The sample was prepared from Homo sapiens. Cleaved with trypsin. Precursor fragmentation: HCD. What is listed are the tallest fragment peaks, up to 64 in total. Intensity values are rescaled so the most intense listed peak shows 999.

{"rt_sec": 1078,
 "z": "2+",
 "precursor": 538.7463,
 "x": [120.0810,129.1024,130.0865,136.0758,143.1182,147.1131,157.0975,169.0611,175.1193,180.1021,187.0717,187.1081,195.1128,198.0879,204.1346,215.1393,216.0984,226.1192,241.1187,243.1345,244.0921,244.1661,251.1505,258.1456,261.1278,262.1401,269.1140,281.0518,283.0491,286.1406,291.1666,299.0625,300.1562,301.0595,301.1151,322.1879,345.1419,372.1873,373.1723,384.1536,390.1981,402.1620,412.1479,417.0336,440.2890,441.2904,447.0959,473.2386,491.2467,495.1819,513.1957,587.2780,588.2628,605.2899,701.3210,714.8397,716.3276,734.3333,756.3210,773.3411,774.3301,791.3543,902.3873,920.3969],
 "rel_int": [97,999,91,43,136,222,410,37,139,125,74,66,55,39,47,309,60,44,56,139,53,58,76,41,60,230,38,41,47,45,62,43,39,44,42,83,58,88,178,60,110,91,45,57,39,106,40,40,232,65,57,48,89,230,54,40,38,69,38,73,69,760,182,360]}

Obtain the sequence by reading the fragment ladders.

The 2+ precursor ion, m/z 538.7463, has neutral mass 1075.478 Da.

Series: y; read from: C-terminus; start: water plus a proton (19.018):
y1 147.1131: +128.0953 = K
y2 262.1401: +115.0270 = D
y3 390.1981: +128.0580 = Q
y4 491.2467: +101.0486 = T
y5 605.2899: +114.0432 = N
y6 734.3333: +129.0434 = E
y7 791.3543: +57.0210 = G
y8 920.3969: +129.0426 = E
From the final y ion to the whole peptide (MH+): 156.09 = possibly R, or G + V

Reading the b ions from the N-terminus, with a proton (1.007) as the start:
b ion 157.0975: +156.0902 = possibly R, or G + V
b ion 286.1406: +129.0431 = E

Reading, N- to C-terminus: <gap 156.0902>EGENTQDK (unresolved stretches are given as masses).

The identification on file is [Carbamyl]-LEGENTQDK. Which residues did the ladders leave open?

156.0902: [Carbamyl]-L, 156.090 by calculation
Its calculated mass is 1075.478 Da, and the precursor gives 1075.478.

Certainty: confident, 99%
Assigned peaks: a1 at 129.1024, y1-NH3 at 130.0865, y1 at 147.1131, b1 at 157.0975, EG-H2O internal at 169.0611, EG internal at 187.0717, NT-H2O internal at 198.0879, NT internal at 216.0984, EN internal at 244.0921, a2 at 258.1456, y2 at 262.1401, b2 at 286.1406, GEN internal at 301.1151, ENT internal at 345.1419, y3-H2O at 372.1873, y3-NH3 at 373.1723, y3 at 390.1981, GENT internal at 402.1620, y4-H2O at 473.2386, y4 at 491.2467, y5-H2O at 587.2780, y5-NH3 at 588.2628, y5 at 605.2899, y6-H2O at 716.3276, y6 at 734.3333, y7-H2O at 773.3411, y7-NH3 at 774.3301, y7 at 791.3543, y8-H2O at 902.3873, y8 at 920.3969